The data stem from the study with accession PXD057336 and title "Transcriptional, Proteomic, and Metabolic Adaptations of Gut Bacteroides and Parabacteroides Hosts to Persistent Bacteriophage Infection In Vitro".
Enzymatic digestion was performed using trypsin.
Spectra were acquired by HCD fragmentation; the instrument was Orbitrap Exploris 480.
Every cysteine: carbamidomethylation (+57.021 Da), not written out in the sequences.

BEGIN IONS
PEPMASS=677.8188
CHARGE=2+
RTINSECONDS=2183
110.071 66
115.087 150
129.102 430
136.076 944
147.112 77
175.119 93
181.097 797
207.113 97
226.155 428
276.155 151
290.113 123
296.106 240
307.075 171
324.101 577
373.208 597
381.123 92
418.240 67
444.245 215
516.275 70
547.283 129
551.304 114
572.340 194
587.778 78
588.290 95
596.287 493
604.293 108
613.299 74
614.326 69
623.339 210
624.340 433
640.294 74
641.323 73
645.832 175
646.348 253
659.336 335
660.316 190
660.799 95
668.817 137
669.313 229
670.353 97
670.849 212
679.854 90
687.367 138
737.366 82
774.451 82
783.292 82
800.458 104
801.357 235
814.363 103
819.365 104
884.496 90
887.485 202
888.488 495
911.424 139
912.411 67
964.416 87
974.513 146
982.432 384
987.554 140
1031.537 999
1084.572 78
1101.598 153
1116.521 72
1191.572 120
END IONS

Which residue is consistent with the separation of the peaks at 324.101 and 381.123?
The peaks are 57.022 apart, matching glycine (G) with residue mass 57.021.

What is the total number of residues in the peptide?
12 amino acid residues.

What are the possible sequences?
YCGSSLDKAPKE
Confidence in the match: 99%

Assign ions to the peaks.
136.076 = Y immonium, 226.155 = internal PK, 276.155 = y2, 296.106 = a2, 324.101 = b2, 373.208 = y3, 381.123 = b3, 444.245 = y4, 516.275 = y10++, 572.340 = y5, 587.778 = y11-NH3++, 596.287 = y11++, 604.293 = b11++, 668.817 = prec-H2O++, 687.367 = y6, 783.292 = b7, 800.458 = y7, 887.485 = y8, 964.416 = b9-H2O, 974.513 = y9, 982.432 = b9, 1031.537 = y10, 1191.572 = y11

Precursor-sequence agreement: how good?
The calculated m/z is 677.8190, so the error is -0.3 ppm.

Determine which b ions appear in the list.
b2, b3, b7, b9 and b11.

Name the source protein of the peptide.
Cyclic nucleotide-gated potassium channel (BILFYP9_04561, A0A6N2XFM6, Bacteroides intestinalis), residues 274 to 285 (other genes whose proteins hold it: 4).

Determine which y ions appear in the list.
y2, y3, y4, y5, y6, y7, y8, y9, y10 and y11.